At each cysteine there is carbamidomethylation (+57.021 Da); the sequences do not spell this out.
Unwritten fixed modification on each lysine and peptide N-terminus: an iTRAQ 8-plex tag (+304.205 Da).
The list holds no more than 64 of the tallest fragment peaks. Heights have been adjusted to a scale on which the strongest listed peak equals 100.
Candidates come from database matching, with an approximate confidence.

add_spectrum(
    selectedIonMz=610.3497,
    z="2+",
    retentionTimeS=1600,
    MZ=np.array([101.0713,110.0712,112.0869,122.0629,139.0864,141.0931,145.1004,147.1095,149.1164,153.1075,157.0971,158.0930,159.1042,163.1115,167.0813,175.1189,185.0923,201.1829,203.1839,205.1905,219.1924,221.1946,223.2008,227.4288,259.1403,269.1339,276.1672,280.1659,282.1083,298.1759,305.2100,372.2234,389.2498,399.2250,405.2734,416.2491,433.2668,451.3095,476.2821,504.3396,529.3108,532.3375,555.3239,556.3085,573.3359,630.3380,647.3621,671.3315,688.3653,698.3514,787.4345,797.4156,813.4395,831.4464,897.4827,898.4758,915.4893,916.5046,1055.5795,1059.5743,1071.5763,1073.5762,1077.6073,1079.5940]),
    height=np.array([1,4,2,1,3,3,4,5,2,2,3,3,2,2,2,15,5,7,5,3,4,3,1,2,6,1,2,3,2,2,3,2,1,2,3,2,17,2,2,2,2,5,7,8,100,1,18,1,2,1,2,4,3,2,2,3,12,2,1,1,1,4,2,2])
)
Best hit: QVDPSITR
Probability: 99%
Modifications: only the fixed ones; Chemical formula: C45[13C]7H90N15[15N]O17; Calculated mass: 1218.6875 Da; Precursor error: -2.2 ppm; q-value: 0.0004
Fragment matches:
y1	175.12
y2	276.17
y3	389.25
y4	476.28
y5	573.34
y6	688.37
y7	787.43
b1	433.27
b2	532.34
b3	647.36
b5	831.45
y1-17	158.09
y2-17	259.14
y3-17	372.22
y5-18	555.32
y5-17	556.31
y6-17	671.33
b3-17	630.34
b5-18	813.44
a1	405.27
a2	504.34
PS-28 internal	157.10
PS-18 internal	167.08
PS internal	185.09
PSI-18 internal	280.17
PSI internal	298.18
PSIT internal	399.23
Q immonium	101.07
R-17 immonium	112.09
whole tag	305.21

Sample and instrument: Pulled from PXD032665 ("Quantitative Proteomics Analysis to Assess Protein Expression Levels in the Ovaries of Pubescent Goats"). Derived from Capra hircus. Proteins were cut into peptides with trypsin. Measurements were performed with Q Exactive HF as the instrument.